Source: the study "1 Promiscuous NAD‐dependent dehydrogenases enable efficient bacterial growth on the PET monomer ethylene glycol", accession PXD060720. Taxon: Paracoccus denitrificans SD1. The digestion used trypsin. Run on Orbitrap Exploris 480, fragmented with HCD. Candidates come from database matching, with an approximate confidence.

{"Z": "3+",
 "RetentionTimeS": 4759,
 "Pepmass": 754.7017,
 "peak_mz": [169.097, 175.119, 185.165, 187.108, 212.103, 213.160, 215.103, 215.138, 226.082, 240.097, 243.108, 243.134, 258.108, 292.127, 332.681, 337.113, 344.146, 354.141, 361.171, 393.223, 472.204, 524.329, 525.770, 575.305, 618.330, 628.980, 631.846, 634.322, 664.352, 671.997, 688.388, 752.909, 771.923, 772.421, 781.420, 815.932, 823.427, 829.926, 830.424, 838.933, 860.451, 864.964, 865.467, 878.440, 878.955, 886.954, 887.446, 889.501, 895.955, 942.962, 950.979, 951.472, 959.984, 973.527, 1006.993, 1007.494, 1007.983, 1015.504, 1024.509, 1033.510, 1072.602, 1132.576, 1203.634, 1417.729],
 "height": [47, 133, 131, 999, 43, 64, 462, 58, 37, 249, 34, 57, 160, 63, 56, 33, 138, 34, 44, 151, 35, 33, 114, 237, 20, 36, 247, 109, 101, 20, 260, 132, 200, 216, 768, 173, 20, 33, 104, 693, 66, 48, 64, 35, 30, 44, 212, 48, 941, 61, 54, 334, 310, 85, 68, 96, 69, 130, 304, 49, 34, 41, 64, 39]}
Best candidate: DVEQNN(+0.98)GELIVSLADRDAFR
Confidence in the match: 99%
Chemical formula: C95H152N28O36
Monoisotopic mass: 2261.0924 Da
Mass error: -4.0 ppm
Bonds covered: 13 of 19
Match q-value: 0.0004
Protein match: Poly(R)-hydroxyalkanoic acid synthase, class I (Pden_0958, A1B0M5)
Neutral mass: 2261.083 Da
Ion assignments: 187.108: a2, 895.955: y16²⁺, 781.420: y14²⁺, 838.933: y15²⁺, 215.103: b2, 951.472: y17-NH3²⁺, 959.984: y17²⁺, 1024.509: y18²⁺, 688.388: y12²⁺, 240.097: int(EQ-H2O), 631.846: y11²⁺, 575.305: y10²⁺, 772.421: y14-H2O²⁺, 887.446: y16-NH3²⁺, 258.108: int(EQ), 393.223: y3, 344.146: b3, 175.119: y1, 752.909: y13²⁺, 185.165: int(IV-CO), 1015.504: y18-H2O²⁺, 525.770: y9²⁺, 830.424: y15-NH3²⁺, 664.352: y5, 213.160: int(IV), 215.138: int(EL-CO), 243.134: int(EL), 332.681: y5²⁺, 950.979: y17-H2O²⁺, 1033.510: y9-NH3, 886.954: y16-H2O²⁺, 1132.576: y10-NH3, 472.204: b4, 243.108: int(QN), 829.926: y15-H2O²⁺